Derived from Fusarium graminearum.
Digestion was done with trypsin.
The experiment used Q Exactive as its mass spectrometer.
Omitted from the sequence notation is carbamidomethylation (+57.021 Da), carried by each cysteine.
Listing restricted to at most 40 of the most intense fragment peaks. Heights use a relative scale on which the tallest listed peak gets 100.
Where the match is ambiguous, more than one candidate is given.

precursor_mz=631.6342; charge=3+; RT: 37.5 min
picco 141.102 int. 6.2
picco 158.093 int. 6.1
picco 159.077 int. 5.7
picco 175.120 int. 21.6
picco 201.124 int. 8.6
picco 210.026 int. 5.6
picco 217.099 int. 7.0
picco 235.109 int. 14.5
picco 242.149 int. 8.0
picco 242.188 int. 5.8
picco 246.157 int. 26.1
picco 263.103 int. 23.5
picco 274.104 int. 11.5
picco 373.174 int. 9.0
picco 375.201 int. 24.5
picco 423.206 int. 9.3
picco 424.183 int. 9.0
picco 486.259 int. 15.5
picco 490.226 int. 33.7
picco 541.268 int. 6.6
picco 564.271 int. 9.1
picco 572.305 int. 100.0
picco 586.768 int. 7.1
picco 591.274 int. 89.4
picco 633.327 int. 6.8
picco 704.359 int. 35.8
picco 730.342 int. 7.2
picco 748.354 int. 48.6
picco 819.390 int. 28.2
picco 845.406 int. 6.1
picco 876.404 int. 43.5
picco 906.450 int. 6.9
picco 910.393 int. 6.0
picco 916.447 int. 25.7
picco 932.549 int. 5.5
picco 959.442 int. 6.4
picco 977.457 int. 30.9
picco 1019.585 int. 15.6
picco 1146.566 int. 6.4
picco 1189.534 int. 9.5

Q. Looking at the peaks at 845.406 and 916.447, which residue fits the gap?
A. With a residue mass of 71.037, alanine (A) matches the gap of 71.041.

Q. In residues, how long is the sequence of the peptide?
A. Peptide length = 17 residues.

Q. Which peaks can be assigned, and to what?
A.
mz,ion
175.120,y1 +R
246.157,y2 +A
375.201,y3 +E
490.226,y4 +D
591.274,y5 +T
704.359,y6 +L
819.390,y7 +D
876.404,y8 +G
977.457,y9 +T
263.103,b2 +FD
633.327,b5 +LKE
748.354,b6 +D
845.406,b7 +P
423.206,b7(2+)
916.447,b8 +A
1189.534,b11 +TGD
158.093,y1-NH3
959.442,y9-H2O
564.271,y11-H2O(2+)
730.342,b6-H2O
586.768,b11-NH3(2+)
235.109,a2
159.077,internal TG
242.188,internal LK
274.104,internal TGD
373.174,internal KED
486.259,internal DLKE

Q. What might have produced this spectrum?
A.
1) FDLKEDPATGDLTDEAR (99%)

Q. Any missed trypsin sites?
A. Missed after K4; count 1.

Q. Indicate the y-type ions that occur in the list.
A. y1, y2, y3, y4, y5, y6, y7, y8 and y9.

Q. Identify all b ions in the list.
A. b2, b5, b6, b7, b8 and b11.

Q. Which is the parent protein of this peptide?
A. N-acetylglucosamine-induced protein 1 (FUG_LOCUS145527, A0A2H3G2A6, Gibberella zeae), residues 141 to 157.